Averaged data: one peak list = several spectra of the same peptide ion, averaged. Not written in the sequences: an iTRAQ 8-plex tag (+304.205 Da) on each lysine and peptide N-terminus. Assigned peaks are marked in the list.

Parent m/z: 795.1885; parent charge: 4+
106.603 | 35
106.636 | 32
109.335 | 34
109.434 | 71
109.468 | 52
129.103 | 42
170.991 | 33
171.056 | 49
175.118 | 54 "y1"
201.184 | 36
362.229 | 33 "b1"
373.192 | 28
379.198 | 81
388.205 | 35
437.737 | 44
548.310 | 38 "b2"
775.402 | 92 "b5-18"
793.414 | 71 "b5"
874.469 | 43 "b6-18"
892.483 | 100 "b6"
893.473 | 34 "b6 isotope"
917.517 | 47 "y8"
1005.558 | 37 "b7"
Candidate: GWGTSVIVGVAASGQEISTRPFQLVTGR
Conf.: 90%
PTMs: only the fixed ones | Theoretical neutral mass: 3176.7249 Da | Species: Arabidopsis thaliana | Residues the ladder does not order: G3-S5, V8-R20, P21-G27

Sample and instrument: The sample originates from Arabidopsis thaliana. MS2 fragmentation method: HCD.